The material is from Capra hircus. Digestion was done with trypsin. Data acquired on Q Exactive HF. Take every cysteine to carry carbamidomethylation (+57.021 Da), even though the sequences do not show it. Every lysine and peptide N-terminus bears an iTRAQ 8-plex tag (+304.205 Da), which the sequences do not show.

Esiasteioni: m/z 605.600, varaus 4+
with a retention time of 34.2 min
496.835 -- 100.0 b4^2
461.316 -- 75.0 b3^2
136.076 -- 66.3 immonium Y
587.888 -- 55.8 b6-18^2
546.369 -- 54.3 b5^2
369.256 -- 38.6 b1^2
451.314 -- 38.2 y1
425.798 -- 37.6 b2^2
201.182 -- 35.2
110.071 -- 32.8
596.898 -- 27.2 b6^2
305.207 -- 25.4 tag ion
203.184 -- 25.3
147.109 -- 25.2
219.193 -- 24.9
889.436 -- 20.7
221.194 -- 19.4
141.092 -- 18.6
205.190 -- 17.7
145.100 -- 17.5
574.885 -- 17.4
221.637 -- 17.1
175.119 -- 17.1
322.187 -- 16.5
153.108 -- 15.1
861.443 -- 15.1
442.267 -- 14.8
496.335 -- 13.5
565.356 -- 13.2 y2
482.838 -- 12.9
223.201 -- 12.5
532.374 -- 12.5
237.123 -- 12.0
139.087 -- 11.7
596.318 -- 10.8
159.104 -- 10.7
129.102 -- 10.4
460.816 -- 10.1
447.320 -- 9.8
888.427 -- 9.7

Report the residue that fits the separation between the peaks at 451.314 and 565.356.
Here the gap is 114.042, a match for asparagine (N) with its residue mass of 114.043.

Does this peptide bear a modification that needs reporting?
No, none to report.

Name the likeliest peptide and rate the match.
* KLAAVTYNGVDNNK	fairly high, 90%

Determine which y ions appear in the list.
y1 and y2.

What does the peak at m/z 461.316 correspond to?
That's b3^2 at m/z 461.316, in other words the first 3 residues (KLA), charge 2+.